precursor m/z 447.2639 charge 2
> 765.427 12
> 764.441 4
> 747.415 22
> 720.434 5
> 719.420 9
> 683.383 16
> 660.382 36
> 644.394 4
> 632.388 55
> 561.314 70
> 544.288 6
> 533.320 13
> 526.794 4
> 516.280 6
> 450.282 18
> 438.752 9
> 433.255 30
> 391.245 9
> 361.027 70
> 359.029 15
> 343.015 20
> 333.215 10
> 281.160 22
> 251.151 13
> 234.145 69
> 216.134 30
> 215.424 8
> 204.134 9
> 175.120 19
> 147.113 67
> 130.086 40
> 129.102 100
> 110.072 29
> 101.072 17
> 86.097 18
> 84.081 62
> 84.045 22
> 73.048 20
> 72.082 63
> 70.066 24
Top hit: RYLQVSK (0.90)
Calculated mass: 892.5131 Da
Precursor mass error: +0.2 ppm
Matched intensity: 72%
Precursor neutral mass: 892.513 Da
Peak annotations:
immonium V: 72.082
immonium Q-NH3: 84.045
immonium K-NH3: 84.081
immonium L/I: 86.097
immonium Q: 101.072
y1-H2O+: 129.102
y1-NH3+: 130.086
y1+: 147.113
y2-H2O+: 216.134
y2+: 234.145
b4++: 281.160
y3+: 333.215
b3+: 433.255
precursor-NH3++: 438.752
a4+: 533.320
b4-NH3+: 544.288
b4+: 561.314
a5+: 632.388
b5+: 660.382
a6+: 719.420
b6+: 747.415

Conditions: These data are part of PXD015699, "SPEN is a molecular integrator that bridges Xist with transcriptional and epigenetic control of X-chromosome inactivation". Species of origin: Mus musculus. Sample details: material: nuclear extract; extract: GFP-trap immunoprecipitate. For digestion, trypsin was used. Precursors were fragmented using HCD; instrument: Q Exactive HF-X.